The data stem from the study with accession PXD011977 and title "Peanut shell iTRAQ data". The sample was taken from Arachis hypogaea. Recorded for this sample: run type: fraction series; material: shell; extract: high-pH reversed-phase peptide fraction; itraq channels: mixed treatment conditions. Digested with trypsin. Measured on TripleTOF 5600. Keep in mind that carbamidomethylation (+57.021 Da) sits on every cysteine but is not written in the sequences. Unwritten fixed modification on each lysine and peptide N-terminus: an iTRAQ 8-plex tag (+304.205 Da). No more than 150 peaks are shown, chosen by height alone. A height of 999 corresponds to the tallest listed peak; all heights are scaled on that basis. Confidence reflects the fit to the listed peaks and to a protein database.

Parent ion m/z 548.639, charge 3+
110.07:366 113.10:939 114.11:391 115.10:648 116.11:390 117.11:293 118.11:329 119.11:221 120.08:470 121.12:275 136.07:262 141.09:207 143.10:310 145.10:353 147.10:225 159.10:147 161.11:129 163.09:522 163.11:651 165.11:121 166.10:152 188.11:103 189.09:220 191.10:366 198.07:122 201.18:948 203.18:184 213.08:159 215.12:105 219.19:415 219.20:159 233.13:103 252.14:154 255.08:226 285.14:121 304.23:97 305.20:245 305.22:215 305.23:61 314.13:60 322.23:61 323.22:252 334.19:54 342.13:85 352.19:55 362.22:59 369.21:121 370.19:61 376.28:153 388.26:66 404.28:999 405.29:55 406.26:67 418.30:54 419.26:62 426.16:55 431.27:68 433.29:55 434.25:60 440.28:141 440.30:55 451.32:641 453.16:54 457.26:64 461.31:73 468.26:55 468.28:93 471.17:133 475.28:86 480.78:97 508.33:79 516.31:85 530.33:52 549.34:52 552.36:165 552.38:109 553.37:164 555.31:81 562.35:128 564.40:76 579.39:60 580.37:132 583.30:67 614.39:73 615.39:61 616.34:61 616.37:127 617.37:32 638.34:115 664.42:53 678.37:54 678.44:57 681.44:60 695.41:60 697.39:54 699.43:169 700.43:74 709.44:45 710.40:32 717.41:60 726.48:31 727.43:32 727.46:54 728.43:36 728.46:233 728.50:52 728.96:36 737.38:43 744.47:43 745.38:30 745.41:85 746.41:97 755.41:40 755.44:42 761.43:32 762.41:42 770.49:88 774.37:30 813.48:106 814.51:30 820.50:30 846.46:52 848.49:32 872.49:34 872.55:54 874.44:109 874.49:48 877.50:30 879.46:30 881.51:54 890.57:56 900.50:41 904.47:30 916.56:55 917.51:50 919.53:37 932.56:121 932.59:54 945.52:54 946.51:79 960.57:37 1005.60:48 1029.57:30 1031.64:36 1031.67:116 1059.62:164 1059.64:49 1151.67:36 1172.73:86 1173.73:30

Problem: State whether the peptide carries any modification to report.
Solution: No modifications to list.

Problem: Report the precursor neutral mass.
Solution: 1642.895 Da, where the mass equals 3 times (m/z − 1.00728).

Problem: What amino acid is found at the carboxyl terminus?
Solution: K (lysine).

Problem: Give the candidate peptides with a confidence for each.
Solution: VPDEEAFTK (confidence 0.99)

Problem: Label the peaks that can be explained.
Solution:
- 113.10: tag reporter
- 114.11: tag reporter
- 115.10: tag reporter
- 116.11: tag reporter
- 117.11: tag reporter
- 118.11: tag reporter
- 119.11: tag reporter
- 121.12: tag reporter
- 376.28: a1
- 404.28: b1
- 451.32: y1
- 552.36: y2
- 616.37: b3
- 617.37: b3 isotope
- 681.44: y3-H2O
- 699.43: y3
- 700.43: y3 isotope
- 717.41: a4
- 745.41: b4
- 874.44: b5
- 881.51: y5-H2O